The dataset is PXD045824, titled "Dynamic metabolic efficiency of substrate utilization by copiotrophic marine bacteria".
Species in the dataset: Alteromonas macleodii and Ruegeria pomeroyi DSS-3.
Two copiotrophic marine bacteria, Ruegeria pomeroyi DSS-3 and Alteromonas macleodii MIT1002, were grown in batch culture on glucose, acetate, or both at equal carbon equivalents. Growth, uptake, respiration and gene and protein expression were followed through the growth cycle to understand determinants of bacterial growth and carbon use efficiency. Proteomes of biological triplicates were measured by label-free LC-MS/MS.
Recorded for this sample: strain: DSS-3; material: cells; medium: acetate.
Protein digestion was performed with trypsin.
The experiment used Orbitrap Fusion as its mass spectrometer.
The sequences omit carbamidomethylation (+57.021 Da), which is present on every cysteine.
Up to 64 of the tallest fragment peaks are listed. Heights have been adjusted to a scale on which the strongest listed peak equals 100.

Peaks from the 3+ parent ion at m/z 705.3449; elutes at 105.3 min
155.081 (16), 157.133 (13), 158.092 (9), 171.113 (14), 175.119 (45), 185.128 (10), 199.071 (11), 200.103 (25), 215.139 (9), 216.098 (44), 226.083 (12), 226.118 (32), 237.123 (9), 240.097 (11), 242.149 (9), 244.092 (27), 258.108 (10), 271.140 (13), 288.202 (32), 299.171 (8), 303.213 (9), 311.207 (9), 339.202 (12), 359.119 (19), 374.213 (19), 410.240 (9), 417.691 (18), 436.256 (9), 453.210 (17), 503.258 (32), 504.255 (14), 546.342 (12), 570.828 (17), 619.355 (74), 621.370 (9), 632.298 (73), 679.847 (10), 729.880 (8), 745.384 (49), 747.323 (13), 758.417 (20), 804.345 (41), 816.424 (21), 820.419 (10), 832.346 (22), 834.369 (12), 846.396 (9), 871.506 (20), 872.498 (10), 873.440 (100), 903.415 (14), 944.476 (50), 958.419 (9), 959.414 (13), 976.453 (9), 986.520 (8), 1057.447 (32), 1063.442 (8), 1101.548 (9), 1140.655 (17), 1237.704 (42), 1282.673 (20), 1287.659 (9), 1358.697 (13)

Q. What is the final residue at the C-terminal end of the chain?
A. Arginine [R].

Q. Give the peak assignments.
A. 175.119 (y(1) +R), 374.213 (y(3) +AQ), 503.258 (y(4) +E), 632.298 (y(5) +E), 745.384 (y(6) +L), 816.424 (y(7) +A), 873.440 (y(8) +G), 944.476 (y(9) +A), 1282.673 (y(13)), 244.092 (b(2) +NE), 359.119 (b(3) +D), 832.346 (b(7)), 158.092 (y(1)-NH3), 226.083 (b(2)-H2O), 216.098 (a(2)), 155.081 (int(PG)), 157.133 (int(AL-CO)), 185.128 (int(AL)), 200.103 (int(AQ)), 226.118 (int(PGA)), 242.149 (int(GAL)), 339.202 (int(PGAL)), 410.240 (int(PGALA))

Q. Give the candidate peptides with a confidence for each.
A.
1. NEDMDKVPGALAGALEEAQR [99%]
Further peaks fit a co-eluting peptide: AAAEGAEFVMACVGNDDDLR/3 at m/z 704.31, with 288.202 (y(2)), 747.323 (y(6)), 804.345 (y(7)), 846.396 (b(9)), 903.415 (y(8)), 1063.442 (y(9))